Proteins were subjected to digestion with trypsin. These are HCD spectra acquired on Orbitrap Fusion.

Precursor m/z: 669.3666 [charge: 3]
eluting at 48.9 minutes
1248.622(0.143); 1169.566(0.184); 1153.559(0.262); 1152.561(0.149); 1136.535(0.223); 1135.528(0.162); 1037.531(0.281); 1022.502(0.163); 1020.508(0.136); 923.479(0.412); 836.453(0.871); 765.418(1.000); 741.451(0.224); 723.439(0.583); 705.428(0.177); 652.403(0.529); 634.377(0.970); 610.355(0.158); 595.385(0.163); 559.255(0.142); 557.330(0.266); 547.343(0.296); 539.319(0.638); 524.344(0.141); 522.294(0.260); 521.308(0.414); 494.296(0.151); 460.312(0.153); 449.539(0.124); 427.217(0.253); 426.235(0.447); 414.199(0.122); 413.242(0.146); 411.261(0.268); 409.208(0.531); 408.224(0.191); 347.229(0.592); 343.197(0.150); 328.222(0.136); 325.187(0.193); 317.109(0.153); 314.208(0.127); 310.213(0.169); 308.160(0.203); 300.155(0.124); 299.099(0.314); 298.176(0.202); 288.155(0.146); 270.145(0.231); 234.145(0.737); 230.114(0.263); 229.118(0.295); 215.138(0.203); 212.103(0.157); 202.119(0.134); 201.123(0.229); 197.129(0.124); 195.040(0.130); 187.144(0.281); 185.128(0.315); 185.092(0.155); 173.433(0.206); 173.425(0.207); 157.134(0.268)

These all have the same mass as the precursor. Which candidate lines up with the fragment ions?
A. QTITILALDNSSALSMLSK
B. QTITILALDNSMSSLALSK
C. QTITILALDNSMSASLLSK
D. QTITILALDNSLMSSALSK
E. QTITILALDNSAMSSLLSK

QTITILALDNSAMSSLLSK, candidate E.

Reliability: confident
Interpreted peaks:
765.418: y7
634.377: y6
836.453: y8
234.145: y2
539.319: b5-18
347.229: y3
723.439: b7-18
652.403: b6-18
426.235: b4-18
923.479: y9
185.128: LA internal
299.099: DNS-18 internal
547.343: y5
229.118: LD internal
187.144: TI-28 internal
1037.531: y10
157.134: LA-28 internal
557.330: b5
230.114: b2
427.217: b4-17
270.145: SSL-18 internal
201.123: SL internal
741.451: b7
1136.535: y11-17 isotope
215.138: TI internal
325.187: b3-18
310.213: ITI-18 internal
1135.528: y11-17
212.103: b2-18
460.312: y4
317.109: DNS internal
343.197: b3
1152.561: y11
288.155: SSL internal
413.242: LALD internal
1248.622: y12-17
328.222: ITI internal
1020.508: y10-17
202.119: a2
314.208: SLL internal
197.129: TI-18 internal
300.155: ALD internal
414.199: ALDN internal